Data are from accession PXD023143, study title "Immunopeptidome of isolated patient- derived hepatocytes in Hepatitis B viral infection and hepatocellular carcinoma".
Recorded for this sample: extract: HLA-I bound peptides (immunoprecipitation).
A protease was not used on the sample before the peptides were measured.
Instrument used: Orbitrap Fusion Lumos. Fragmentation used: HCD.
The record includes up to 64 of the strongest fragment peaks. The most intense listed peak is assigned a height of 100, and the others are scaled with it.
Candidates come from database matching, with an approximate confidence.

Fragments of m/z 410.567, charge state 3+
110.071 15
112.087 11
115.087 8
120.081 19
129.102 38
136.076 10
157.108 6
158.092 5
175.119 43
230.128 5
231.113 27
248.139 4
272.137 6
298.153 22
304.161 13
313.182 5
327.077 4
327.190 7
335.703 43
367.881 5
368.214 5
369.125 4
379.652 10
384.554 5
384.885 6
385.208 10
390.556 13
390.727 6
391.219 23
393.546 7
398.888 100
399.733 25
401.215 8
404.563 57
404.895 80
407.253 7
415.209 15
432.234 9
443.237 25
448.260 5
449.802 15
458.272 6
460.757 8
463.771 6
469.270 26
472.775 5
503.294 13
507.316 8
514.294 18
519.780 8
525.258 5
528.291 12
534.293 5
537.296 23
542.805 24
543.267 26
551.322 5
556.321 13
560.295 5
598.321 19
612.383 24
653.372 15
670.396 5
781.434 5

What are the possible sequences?
QFRQPLRER [99%]

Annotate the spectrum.
ion	m/z
imm(R-NH3)	112.087
imm(F)	120.081
y1-H2O	157.108
y1-NH3	158.092
y1	175.119
a2	248.139
b4-NH3 2+	272.137
y2	304.161
y5-NH3 2+	327.190
y5 2+	335.703
y8 3+	367.881
y8 3+ 13C	368.214
y6-H2O 2+	390.727
y6-NH3 2+	391.219
y6 2+	399.733
precursor-H2O 3+	404.563
precursor-NH3 3+	404.895
b3-NH3	415.209
b3	432.234
y3-NH3	443.237
b7 2+	463.771
y7-NH3 2+	469.270
b8-NH3 2+	519.780
b8 2+	528.291
y8-NH3 2+	542.805
b4-NH3	543.267
y8 2+	551.322
y4-NH3	556.321
b4	560.295
y5-NH3	653.372
y5	670.396
y6-NH3	781.434